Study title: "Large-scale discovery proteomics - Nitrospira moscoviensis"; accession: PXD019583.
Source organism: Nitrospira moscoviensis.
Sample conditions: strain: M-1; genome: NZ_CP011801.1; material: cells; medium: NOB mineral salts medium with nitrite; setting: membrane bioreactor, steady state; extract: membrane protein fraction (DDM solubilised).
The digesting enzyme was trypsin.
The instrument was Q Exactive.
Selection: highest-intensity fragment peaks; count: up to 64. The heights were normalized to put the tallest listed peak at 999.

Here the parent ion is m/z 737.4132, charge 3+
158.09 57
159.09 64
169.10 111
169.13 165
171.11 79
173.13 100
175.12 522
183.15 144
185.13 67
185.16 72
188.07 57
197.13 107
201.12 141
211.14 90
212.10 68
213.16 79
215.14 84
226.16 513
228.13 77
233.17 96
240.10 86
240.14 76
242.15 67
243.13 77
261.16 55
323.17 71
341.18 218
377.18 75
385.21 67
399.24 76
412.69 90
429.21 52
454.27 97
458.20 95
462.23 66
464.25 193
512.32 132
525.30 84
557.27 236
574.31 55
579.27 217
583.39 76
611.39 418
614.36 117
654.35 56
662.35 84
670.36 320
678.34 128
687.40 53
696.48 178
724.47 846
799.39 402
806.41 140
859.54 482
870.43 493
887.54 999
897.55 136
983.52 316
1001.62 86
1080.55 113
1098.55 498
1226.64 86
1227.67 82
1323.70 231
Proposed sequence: RIEIVLYPKDLAEIVN[Ammonia-loss]ADR
Match probability: 0.70
Precursor neutral mass: 2209.218 Da
Peak identities:
158.09 57 y1-17
159.09 64 n/a
169.10 111 n/a
169.13 165 n/a
171.11 79 n/a
173.13 100 n/a
175.12 522 y1
183.15 144 n/a
185.13 67 int LA
185.16 72 int IV-28
188.07 57 n/a
197.13 107 n/a
201.12 141 n/a
211.14 90 n/a
212.10 68 n/a
213.16 79 int IV
215.14 84 int IE-28
226.16 513 int PK
228.13 77 n/a
233.17 96 n/a
240.10 86 n/a
240.14 76 n/a
242.15 67 n/a
243.13 77 int IE
261.16 55 n/a
323.17 71 n/a
341.18 218 int PKD
377.18 75 n/a
385.21 67 n/a
399.24 76 b3
412.69 90 n/a
429.21 52 n/a
454.27 97 int PKDL
458.20 95 y4
462.23 66 n/a
464.25 193 n/a
512.32 132 b4
525.30 84 int PKDLA
557.27 236 y5
574.31 55 n/a
579.27 217 n/a
583.39 76 a5
611.39 418 b5
614.36 117 b10^2
654.35 56 int PKDLAE
662.35 84 y12^2
670.36 320 y6
678.34 128 n/a
687.40 53 n/a
696.48 178 a6
724.47 846 b6
799.39 402 y7
806.41 140 n/a
859.54 482 a7
870.43 493 y8
887.54 999 b7
897.55 136 n/a
983.52 316 y9
1001.62 86 n/a
1080.55 113 y10-18
1098.55 498 y10
1226.64 86 y11
1227.67 82 n/a
1323.70 231 y12